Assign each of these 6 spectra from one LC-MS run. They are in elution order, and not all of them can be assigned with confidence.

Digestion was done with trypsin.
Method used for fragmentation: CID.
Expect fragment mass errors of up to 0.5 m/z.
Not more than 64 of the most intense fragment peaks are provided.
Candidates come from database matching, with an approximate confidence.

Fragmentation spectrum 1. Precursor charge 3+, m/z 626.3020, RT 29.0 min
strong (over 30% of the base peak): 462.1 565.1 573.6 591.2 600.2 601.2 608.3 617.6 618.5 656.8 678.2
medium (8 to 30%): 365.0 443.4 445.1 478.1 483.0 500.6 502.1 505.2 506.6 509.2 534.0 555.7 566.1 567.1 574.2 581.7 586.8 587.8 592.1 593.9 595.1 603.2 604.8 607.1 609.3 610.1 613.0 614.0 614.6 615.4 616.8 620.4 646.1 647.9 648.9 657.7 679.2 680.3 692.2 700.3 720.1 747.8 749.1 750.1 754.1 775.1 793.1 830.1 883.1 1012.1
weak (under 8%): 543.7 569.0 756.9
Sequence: HIGTQSGGM[+15.9949]DQAISIM[+15.9949]AK [0.90]
PTMs: oxidation on M9 and oxidation on M16
Precursor mass error: +1.2 ppm
Order not fixed by the main ion series: H1-D10, A17-K18
Fragment annotation: 365.0 is y3+; 478.1 is y4+; 500.6 is b10++; 565.1 is y5+; 566.1 is y5+ 13C; 591.2 is b12-H2O++; 600.2 is b12++; 607.1 is b6-NH3+; 620.4 is p-H2O+++; 656.8 is b13++; 678.2 is y6+; 700.3 is b14++; 720.1 is b8-H2O+; 749.1 is y7+; 750.1 is y7+ 13C; 756.9 is b15++; 830.1 is b16++

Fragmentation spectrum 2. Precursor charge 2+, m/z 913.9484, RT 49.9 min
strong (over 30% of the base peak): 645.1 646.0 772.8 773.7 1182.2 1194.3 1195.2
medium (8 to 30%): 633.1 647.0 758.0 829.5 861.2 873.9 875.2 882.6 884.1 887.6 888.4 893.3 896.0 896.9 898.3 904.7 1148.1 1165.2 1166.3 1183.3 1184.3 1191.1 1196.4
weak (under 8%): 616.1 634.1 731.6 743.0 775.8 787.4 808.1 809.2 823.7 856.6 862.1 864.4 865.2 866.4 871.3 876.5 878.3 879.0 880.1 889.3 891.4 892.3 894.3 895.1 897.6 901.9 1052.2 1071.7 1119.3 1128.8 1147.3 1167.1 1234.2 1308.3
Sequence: YLQNNPPELIPEEDR [0.90]
PTMs: none
Precursor mass error: -1.3 ppm
Order not fixed by the main ion series: Y1-N5, P6-E8, P11-R15
Fragment annotation: 616.1 is b5-NH3+; 633.1 is b5+; 634.1 is b5+ 13C; 645.1 is y5+; 646.0 is y5+ 13C; 758.0 is y6+; 809.2 is b7-H2O+; 871.3 is y7+; 904.7 is p-H2O++; 1182.2 is b10+; 1183.3 is b10+ 13C; 1194.3 is y10+; 1195.2 is y10+ 13C

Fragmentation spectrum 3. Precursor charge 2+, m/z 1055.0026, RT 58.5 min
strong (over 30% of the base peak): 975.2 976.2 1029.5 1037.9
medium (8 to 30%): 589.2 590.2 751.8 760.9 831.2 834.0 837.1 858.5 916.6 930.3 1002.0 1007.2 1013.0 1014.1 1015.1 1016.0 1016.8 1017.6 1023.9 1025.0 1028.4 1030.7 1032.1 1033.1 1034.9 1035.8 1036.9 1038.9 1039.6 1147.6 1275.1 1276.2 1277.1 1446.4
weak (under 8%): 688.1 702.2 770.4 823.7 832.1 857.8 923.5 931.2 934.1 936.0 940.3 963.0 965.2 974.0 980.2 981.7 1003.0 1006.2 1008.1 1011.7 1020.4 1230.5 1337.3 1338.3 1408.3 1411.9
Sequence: VYAEAATQEEADELANSVAK [0.90]
PTMs: none
Precursor mass error: -0.1 ppm
Order not fixed by the main ion series: V1-E4, A5-Q8, E10-D12, A15-K20
Fragment annotation: 589.2 is y6+; 688.1 is b7-H2O+; 702.2 is y7+; 823.7 is y16++; 831.2 is y8+; 834.0 is b8+; 963.0 is b9+; 1275.1 is y12+; 1276.2 is y12+ 13C

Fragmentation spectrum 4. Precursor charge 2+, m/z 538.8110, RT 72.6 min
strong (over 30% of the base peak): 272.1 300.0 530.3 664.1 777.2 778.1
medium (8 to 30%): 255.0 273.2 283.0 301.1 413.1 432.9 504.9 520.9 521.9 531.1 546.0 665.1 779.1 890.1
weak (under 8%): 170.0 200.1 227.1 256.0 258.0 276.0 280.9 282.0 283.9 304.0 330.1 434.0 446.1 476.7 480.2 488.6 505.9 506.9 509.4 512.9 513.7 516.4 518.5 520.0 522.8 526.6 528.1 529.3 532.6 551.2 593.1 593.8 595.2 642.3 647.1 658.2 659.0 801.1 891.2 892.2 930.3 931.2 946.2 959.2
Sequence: WLIQFLEK [0.90]
PTMs: none
Precursor mass error: +0.8 ppm
Order not fixed by the main ion series: Q4-L6
Fragment annotation: 258.0 is y2-H2O+; 272.1 is a2+; 276.0 is y2+; 282.0 is b2-H2O+; 300.0 is b2+; 413.1 is b3+; 647.1 is y5-NH3+; 664.1 is y5+; 665.1 is y5+ 13C; 777.2 is y6+; 778.1 is y6+ 13C; 801.1 is b6+; 890.1 is y7+; 891.2 is y7+ 13C; 930.3 is b7+

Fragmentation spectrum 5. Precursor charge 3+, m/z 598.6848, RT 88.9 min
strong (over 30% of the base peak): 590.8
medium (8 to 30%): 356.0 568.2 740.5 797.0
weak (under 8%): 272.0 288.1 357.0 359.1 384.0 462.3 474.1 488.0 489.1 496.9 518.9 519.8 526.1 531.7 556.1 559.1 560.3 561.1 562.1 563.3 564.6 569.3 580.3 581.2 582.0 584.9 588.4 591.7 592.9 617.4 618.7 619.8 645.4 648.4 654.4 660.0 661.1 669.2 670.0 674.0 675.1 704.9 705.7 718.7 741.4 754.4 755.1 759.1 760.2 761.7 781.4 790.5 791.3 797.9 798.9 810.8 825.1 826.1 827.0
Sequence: TIEVLLPLLQLSDSPR [0.90]
PTMs: none
Precursor mass error: +1.5 ppm
Order not fixed by the main ion series: T1-I2, E3-D13, S14-R16
Fragment annotation: 359.1 is y3+; 790.5 is y14++

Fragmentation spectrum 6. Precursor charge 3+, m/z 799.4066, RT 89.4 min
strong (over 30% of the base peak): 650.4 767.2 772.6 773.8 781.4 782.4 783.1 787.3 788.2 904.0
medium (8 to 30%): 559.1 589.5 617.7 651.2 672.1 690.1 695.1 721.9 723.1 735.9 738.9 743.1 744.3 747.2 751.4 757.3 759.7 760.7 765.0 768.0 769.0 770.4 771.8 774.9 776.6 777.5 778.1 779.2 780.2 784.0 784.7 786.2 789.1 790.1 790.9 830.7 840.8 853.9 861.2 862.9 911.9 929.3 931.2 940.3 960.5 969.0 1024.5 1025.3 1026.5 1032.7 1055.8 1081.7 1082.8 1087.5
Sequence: DTSTLAENNVAENSFIVIMLSK [0.60]
Fragment annotation: 853.9 is b16++; 940.3 is y17++